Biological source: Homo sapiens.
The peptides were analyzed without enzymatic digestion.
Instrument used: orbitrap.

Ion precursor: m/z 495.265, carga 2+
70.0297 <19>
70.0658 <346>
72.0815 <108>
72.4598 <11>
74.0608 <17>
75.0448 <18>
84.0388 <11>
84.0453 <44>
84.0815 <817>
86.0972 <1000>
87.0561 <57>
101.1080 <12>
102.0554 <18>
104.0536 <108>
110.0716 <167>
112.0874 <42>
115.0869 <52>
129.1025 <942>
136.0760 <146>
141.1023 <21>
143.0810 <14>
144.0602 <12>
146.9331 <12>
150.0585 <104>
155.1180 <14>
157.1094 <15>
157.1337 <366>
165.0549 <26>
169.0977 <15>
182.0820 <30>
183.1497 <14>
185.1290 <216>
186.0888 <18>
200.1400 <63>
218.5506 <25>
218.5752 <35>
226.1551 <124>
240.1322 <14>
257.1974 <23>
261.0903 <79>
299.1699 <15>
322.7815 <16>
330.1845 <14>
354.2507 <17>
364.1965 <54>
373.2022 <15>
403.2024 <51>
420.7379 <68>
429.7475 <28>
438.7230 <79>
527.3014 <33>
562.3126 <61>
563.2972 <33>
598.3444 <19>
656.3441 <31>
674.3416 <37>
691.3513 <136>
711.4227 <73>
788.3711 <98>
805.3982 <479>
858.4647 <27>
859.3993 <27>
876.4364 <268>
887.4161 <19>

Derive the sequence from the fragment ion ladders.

In neutral form, the 2+ precursor at m/z 495.265 has a mass of 988.515 Da.

y series, reading in from the C-terminus, initial value water plus a proton (19.018):
y1 150.0585: +131.0407 = M
y 563.2972: +413.2387 = a gap, left open
y 691.3513: +128.0541 = Q
y 805.3982: +114.0469 = N
y 876.4364: +71.0382 = A
From the final y ion to the full peptide (MH+): 113.09 = L/I

Starting from a proton (1.007), the b series reads from the N-terminus:
b2 185.1290: +184.1217 = maybe A + L/I; order not shown
b3 299.1699: +114.0409 = N
b 711.4227: +412.2528 = a gap, left open
Whole peptide (MH+, less water) minus the last b ion: 260.09 = maybe E + M; order not shown

Between the cleavages of b 711.4227 and y 563.2972, by the precursor mass: 284.19 = maybe K + R; order not shown
Between the cleavages of b 711.4227 and y 150.0585, by the precursor mass: 129.05 = E

Together the steps give LANQ(284.19 Da)EM, with each open stretch written as its mass. Each L may be isoleucine.

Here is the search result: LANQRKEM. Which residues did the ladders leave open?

Gap 284.19 -> RK (284.196)
Whole peptide: calculated 988.512 Da, measured 988.515.

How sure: confident, 99%
Interpreted peaks: 84.0453 = immonium E-H2O, 84.0815 = immonium K-NH3, 86.0972 = immonium L/I, 87.0561 = immonium N, 101.1080 = immonium K, 102.0554 = immonium E, 104.0536 = immonium M, 112.0874 = immonium R-NH3, 150.0585 = y1, 157.1337 = a2, 185.1290 = b2, 186.0888 = int(AN), 261.0903 = y2-H2O, 299.1699 = b3, 403.2024 = y6^2+, 420.7379 = b7^2+, 438.7230 = y7^2+, 527.3014 = int(NQRK), 563.2972 = y4, 691.3513 = y5, 711.4227 = b6, 788.3711 = y6-NH3, 805.3982 = y6, 876.4364 = y7